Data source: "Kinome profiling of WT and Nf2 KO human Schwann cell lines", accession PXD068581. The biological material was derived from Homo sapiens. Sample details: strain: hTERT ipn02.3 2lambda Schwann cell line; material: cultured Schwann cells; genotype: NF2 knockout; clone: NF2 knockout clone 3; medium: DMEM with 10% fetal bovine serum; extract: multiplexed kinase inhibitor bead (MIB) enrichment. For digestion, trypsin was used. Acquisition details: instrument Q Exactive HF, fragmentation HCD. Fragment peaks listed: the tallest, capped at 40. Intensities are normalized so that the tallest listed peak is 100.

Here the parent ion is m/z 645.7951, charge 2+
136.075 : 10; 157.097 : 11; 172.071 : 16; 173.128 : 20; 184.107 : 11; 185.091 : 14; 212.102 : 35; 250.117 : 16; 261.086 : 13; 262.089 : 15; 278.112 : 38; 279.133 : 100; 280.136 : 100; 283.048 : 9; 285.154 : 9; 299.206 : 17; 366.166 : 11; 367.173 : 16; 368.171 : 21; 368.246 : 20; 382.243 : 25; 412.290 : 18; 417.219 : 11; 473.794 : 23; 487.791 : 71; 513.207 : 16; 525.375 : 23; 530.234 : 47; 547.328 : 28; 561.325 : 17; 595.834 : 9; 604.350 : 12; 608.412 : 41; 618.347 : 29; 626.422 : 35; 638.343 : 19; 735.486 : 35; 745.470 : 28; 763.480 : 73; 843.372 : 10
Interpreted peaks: nothing assigned
What it could be: none found